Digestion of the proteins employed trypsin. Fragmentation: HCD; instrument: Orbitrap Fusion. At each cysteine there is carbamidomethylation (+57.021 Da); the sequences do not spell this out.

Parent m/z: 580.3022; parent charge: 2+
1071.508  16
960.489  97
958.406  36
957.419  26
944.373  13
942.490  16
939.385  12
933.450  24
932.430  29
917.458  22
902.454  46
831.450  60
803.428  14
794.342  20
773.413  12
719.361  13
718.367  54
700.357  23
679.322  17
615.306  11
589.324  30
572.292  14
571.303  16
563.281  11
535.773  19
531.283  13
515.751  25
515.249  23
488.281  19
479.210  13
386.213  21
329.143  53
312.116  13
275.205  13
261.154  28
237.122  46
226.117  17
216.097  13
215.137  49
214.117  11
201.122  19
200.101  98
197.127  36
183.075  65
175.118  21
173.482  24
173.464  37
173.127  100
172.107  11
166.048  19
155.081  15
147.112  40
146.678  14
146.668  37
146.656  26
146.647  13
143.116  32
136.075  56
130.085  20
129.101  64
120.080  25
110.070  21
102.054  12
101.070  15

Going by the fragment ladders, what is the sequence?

Precursor: m/z 580.3022; charge: 2+; neutral mass: 1158.590 Da.

With water plus a proton (19.018) as the starting point, the y ladder from the C-terminus reads:
y1 147.112: +128.094 = K
y2 261.154: +114.042 = N
y4 488.281: +227.127 = maybe A + R, or L/I + N, or Q + V; order not shown
y5 589.324: +101.043 = T
y6 718.367: +129.043 = E
y7 831.450: +113.083 = L/I
y8 960.489: +129.039 = E
Last y ion to whole peptide (MH+): 199.11 = maybe A + Q; order not shown

b series (read from the N-terminus; start 1.007, a proton):
b2 200.101: +199.094 = maybe A + Q; order not shown
b3 329.143: +129.042 = E

The steps fix [199.094]ELET[227.127]NK, where a mass stands for residues that they leave open. Each L may be isoleucine.

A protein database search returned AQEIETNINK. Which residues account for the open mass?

AQ accounts for the 199.094 gap (calc. 199.096).
NI accounts for the 227.127 gap (calc. 227.127).
Its calculated mass is 1158.588 Da, and the precursor gives 1158.590.

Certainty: very high
Peaks accounted for: 147.112 -> y1 | 261.154 -> y2 | 488.281 -> y4 | 589.324 -> y5 | 718.367 -> y6 | 831.450 -> y7 | 960.489 -> y8 | 200.101 -> b2 | 329.143 -> b3 | 129.101 -> y1-18 | 130.085 -> y1-17 | 700.357 -> y6-18 | 535.773 -> y9-18^2 | 183.075 -> b2-17 | 312.116 -> b3-17 | 172.107 -> a2 | 101.070 -> imm. Q | 102.054 -> imm. E